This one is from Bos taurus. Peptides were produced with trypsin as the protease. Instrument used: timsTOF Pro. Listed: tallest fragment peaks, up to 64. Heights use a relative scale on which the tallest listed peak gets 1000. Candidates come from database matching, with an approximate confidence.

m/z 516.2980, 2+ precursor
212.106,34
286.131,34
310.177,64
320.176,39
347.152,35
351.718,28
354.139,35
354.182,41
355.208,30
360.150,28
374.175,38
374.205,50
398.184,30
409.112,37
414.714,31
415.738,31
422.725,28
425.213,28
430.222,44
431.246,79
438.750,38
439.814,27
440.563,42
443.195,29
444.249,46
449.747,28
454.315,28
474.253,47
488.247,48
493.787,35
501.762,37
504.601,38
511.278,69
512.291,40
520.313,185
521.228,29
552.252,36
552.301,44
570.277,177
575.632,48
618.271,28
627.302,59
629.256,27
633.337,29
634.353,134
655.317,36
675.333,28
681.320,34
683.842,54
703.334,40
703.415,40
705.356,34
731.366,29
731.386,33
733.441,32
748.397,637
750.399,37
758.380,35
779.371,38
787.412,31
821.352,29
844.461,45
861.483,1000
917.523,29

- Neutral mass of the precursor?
  1030.581 Da, obtained as 2 × (m/z − 1.00728).

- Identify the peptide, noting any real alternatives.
  AVINNPIYK
Estimated confidence: 99%

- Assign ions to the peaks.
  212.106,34 ?
286.131,34 ?
310.177,64 y(2)
320.176,39 ?
347.152,35 ?
351.718,28 ?
354.139,35 ?
354.182,41 ?
355.208,30 ?
360.150,28 ?
374.175,38 ?
374.205,50 internal-PIY
398.184,30 ?
409.112,37 ?
414.714,31 ?
415.738,31 ?
422.725,28 ?
425.213,28 ?
430.222,44 ?
431.246,79 y(7)++
438.750,38 ?
439.814,27 ?
440.563,42 ?
443.195,29 ?
444.249,46 ?
449.747,28 ?
454.315,28 ?
474.253,47 ?
488.247,48 internal-NPIY
493.787,35 ?
501.762,37 ?
504.601,38 ?
511.278,69 ?
512.291,40 ?
520.313,185 y(4)
521.228,29 ?
552.252,36 ?
552.301,44 ?
570.277,177 ?
575.632,48 ?
618.271,28 ?
627.302,59 ?
629.256,27 ?
633.337,29 ?
634.353,134 y(5)
655.317,36 ?
675.333,28 ?
681.320,34 ?
683.842,54 ?
703.334,40 ?
703.415,40 ?
705.356,34 ?
731.366,29 y(6)-NH3
731.386,33 ?
733.441,32 ?
748.397,637 y(6)
750.399,37 ?
758.380,35 ?
779.371,38 ?
787.412,31 ?
821.352,29 ?
844.461,45 y(7)-NH3
861.483,1000 y(7)
917.523,29 ?

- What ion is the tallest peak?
  m/z 861.483: y(7), the last 7 residues (INNPIYK), charge 1+.

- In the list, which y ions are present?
  y2, y4, y5, y6 and y7.

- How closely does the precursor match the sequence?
  With a calculated m/z of 516.2978, the error comes to +0.3 ppm.

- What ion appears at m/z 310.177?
  At m/z 310.177 the ion is y(2), which denotes the last 2 residues (YK), charge 1+.